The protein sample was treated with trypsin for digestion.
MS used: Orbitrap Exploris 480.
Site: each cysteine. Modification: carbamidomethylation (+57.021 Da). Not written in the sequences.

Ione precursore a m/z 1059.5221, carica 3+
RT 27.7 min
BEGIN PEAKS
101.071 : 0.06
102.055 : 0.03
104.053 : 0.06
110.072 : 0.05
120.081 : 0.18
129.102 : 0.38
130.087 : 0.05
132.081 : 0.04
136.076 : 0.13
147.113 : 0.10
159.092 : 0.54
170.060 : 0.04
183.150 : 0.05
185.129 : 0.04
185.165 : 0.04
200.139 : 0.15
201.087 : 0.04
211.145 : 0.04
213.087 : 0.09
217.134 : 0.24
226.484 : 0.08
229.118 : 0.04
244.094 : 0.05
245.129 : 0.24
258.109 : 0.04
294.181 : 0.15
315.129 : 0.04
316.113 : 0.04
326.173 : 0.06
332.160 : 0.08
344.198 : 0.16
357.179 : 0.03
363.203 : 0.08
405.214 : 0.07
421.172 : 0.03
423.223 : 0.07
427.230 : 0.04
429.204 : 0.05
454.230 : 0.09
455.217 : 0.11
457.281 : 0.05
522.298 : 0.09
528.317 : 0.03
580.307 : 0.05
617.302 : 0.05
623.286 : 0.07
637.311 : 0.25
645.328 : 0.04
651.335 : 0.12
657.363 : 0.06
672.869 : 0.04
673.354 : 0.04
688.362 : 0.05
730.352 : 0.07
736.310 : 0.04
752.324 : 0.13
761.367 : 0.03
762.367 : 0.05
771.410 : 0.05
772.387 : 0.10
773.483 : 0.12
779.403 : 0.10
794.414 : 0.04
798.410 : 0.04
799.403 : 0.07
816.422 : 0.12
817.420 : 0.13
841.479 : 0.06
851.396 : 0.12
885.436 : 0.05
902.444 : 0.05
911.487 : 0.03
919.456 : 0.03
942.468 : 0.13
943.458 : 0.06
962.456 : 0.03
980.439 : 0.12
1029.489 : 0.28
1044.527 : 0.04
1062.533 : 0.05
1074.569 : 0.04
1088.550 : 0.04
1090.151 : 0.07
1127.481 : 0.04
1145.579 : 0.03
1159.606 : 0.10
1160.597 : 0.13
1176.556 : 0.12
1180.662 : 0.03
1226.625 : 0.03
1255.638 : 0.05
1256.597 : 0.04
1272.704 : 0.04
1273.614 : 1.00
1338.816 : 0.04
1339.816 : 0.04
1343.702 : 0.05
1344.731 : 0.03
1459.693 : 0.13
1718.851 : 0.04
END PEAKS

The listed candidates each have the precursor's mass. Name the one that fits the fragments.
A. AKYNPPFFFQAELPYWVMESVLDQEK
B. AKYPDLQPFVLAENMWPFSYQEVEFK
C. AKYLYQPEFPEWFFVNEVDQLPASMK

It's B: AKYPDLQPFVLAENMWPFSYQEVEFK. Matching the b and y ions to the spectrum gives 3 for A, 21 for B and 3 for C.

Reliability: firm, 99%
Peaks accounted for: Q immonium at 101.071 | E immonium at 102.055 | M immonium at 104.053 | F immonium at 120.081 | y1-H2O at 129.102 | y1-NH3 at 130.087 | Y immonium at 136.076 | y1 at 147.113 | W immonium at 159.092 | int LA at 185.129 | b2 at 200.139 | int AE at 201.087 | int PD at 213.087 | int PF-CO at 217.134 | int DL at 229.118 | int EN at 244.094 | int PF at 245.129 | int QE at 258.109 | y2 at 294.181 | int AEN at 315.129 | y5²⁺ at 326.173 | int PFS at 332.160 | int PFV at 344.198 | int DLQ at 357.179 | b3 at 363.203 | y3-H2O at 405.214 | int YQE at 421.172 | y3 at 423.223 | int PDLQ at 454.230 | int PFVL at 457.281 | y4 at 522.298 | int PFVLA at 528.317 | b10²⁺ at 580.307 | int PFSYQ at 623.286 | y10²⁺ at 637.311 | y5 at 651.335 | int PFVLAE at 657.363 | b6 at 688.362 | y11²⁺ at 730.352 | int PFSYQE at 752.324 | y6-NH3 at 762.367 | y6 at 779.403 | b7-H2O at 798.410 | b7-NH3 at 799.403 | b7 at 816.422 | y7 at 942.468 | b16-H2O²⁺ at 943.458 | y8 at 1029.489 | b10 at 1159.606 | y9 at 1176.556 | y10-NH3 at 1256.597 | b11 at 1272.704 | y10 at 1273.614 | y11 at 1459.693